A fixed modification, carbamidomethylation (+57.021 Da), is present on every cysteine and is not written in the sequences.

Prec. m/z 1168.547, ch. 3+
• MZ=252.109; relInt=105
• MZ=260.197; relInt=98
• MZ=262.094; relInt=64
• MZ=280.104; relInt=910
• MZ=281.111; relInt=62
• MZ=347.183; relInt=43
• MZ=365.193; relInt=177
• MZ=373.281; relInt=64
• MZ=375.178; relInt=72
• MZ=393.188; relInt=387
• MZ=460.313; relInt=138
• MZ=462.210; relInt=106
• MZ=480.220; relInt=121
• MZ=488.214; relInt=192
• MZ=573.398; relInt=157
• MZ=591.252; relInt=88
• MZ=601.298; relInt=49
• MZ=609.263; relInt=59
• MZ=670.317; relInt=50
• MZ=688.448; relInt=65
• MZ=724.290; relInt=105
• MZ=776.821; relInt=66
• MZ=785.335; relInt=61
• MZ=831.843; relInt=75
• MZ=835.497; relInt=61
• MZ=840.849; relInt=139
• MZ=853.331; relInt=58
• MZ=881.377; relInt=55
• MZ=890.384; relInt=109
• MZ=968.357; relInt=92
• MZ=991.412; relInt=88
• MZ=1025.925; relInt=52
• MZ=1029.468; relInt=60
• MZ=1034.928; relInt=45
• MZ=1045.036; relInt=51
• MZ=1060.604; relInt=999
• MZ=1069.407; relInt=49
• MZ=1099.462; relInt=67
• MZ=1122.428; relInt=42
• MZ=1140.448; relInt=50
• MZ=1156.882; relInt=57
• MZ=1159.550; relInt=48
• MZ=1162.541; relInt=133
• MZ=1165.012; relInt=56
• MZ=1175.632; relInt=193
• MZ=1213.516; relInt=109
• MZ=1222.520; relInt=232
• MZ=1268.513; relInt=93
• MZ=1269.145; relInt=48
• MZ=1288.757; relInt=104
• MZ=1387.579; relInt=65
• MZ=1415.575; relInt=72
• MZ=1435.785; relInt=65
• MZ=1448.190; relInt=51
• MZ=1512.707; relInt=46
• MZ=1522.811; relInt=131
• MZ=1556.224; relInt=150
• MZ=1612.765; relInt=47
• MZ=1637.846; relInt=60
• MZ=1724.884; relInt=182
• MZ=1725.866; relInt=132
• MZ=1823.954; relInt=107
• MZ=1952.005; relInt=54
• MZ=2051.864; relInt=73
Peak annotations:
260.197 → y2 +LK
373.281 → y3 +L
460.313 → y4 +S
573.398 → y5 +L
835.497 → y7 +FD
1060.604 → y9 +PQ
1175.632 → y10 +D
1435.785 → y12 +FL
1522.811 → y13 +S
1637.846 → y14 +D
1724.884 → y15 +S
1823.954 → y16 +V
1952.005 → y17 +Q
1045.036 → y18^2 +H
1448.190 → y25^2
1512.707 → y26^2 +E
1556.224 → y27^2 +S
1612.765 → y28^2 +L
280.104 → b2 +(fo)-HN
393.188 → b3 +L
480.220 → b4 +S
609.263 → b5 +E
724.290 → b6 +D
853.331 → b7 +E
968.357 → b8 +D
1069.407 → b9 +T
1140.448 → b10 +A
1268.513 → b11 +Q
1415.575 → b12 +F
776.821 → b13^2 +H
840.849 → b14^2 +Q
890.384 → b15^2 +V
991.412 → b17^2 +SD
1034.928 → b18^2 +S
1165.012 → b20^2 +FL
1222.520 → b21^2 +D
262.094 → b2-18
375.178 → b3-18
462.210 → b4-18
591.252 → b5-18
1122.428 → b10-18
831.843 → b14-18^2
881.377 → b15-18^2
1025.925 → b18-18^2
1099.462 → b19-18^2
1213.516 → b21-18^2
252.109 → a2
365.193 → a3
1387.579 → a12
1162.541 → p-18^3
488.214 → int. DPQF
601.298 → int. PQFDL
Sequence: (fo)-HNLSEDEDTAQFHQVSDSFLDPQFDLSLLK
Est. probability: 0.80
Precursor neutral mass: 3502.619 Da

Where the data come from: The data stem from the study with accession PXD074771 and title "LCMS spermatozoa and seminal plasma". The sample was obtained from Equus caballus. Experimental condition: material: seminal plasma. The proteins had been digested by trypsin. Tandem mass spectra were obtained on Q Exactive HF by means of HCD fragmentation.